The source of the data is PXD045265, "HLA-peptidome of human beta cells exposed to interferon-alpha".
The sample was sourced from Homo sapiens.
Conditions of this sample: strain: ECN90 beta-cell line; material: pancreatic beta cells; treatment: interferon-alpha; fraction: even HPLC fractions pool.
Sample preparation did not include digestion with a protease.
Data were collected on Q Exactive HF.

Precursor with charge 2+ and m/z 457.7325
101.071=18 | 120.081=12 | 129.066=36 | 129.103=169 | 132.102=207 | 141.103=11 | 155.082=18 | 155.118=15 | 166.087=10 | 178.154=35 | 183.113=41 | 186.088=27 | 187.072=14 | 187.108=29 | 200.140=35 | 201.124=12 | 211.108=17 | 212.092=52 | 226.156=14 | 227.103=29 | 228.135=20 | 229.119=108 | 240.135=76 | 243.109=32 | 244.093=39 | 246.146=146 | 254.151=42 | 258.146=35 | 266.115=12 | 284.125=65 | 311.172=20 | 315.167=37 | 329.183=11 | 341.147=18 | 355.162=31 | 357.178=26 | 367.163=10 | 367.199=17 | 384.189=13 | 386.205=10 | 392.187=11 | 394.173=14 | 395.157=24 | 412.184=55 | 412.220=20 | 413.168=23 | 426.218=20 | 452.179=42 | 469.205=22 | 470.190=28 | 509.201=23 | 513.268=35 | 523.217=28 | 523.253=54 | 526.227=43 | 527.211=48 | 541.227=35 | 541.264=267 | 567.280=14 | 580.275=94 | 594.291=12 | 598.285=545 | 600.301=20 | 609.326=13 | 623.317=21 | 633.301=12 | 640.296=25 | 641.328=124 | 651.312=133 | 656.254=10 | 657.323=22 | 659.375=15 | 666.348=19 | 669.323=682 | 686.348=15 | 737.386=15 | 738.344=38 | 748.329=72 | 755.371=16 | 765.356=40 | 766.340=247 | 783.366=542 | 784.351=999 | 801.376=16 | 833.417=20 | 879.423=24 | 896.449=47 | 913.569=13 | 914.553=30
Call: KEGPEGANL 99%
Modified residues: none; Elemental formula: C38H63N11O15; Precursor error: -0.1 ppm; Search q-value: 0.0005; Measured neutral mass: 913.450 Da
Ion assignments: 669.323 (b7); 598.285 (b6); 783.366 (b8); 541.264 (b5); 766.340 (b8-NH3); 132.102 (y1); 246.146 (y2); 651.312 (b7-H2O); 641.328 (a7); 229.119 (y2-NH3); 580.275 (b6-H2O); 240.135 (b2-H2O); 284.125 (int EGP); 523.253 (b5-H2O); 765.356 (b8-H2O); 315.167 (b3); 129.066 (int GA); 513.268 (a5); 258.146 (b2); 243.109 (int GAN); 355.162 (int PEGA); 227.103 (int PE); 186.088 (int AN); 357.178 (y4-NH3); 640.296 (y7-NH3); 413.168 (int EGPE); 469.205 (int PEGAN); 657.323 (y7); 228.135 (y2-H2O); 412.220 (b4); 600.301 (y6); 155.082 (int GP); 101.071 (int GA-CO); 341.147 (int GPEG); 755.371 (a8); 187.072 (int EG); 266.115 (int EGP-H2O); 392.187 (b8^2+)